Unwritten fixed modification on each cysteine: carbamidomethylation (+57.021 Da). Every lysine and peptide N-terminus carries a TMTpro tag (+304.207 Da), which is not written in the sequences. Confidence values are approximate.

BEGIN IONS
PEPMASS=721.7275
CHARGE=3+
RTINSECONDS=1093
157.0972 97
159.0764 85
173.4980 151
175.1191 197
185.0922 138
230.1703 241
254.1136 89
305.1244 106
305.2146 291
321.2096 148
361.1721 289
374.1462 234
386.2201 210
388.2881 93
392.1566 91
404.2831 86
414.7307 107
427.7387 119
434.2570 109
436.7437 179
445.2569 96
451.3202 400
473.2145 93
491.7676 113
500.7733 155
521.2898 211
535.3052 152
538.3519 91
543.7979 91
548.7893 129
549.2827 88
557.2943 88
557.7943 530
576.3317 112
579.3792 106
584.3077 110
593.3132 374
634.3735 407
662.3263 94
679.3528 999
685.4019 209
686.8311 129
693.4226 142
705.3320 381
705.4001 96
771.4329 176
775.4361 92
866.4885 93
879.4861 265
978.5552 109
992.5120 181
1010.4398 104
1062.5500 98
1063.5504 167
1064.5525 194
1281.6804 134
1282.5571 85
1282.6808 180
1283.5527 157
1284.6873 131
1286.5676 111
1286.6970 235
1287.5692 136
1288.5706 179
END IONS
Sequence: SELHTQNAVGENQK
Estimated probability: 99%
Lower-ranked matches: n/a
Theoretical neutral mass: 2162.1577 Da
Explained intensity: 38%
Backbone bonds with an ion: 11 of 13
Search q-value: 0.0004
Source protein: Contactin associated protein 4 (Predicted) (Cntnap4, A6IZC7)
Neutral mass: 2162.161 Da
Residues the ladder does not order: S1-E2, G10-E11
Ion assignments:
m/z 451.3202: y1
m/z 579.3792: y2
m/z 693.4226: y3
m/z 879.4861: y5
m/z 978.5552: y6
m/z 521.2898: b2
m/z 634.3735: b3
m/z 771.4329: b4
m/z 386.2201: b4^2
m/z 436.7437: b5^2
m/z 500.7733: b6^2
m/z 557.7943: b7^2
m/z 593.3132: b8^2
m/z 1284.6873: b9
m/z 427.7387: b5-H2O^2
m/z 491.7676: b6-H2O^2
m/z 548.7893: b7-H2O^2
m/z 549.2827: b7-NH3^2
m/z 584.3077: b8-H2O^2
m/z 305.2146: cleaved tag

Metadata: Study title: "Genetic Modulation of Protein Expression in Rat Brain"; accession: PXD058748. The sample is from Rattus norvegicus. The peptides come from proteins digested with trypsin. Instrument = Orbitrap Fusion; fragmentation = HCD.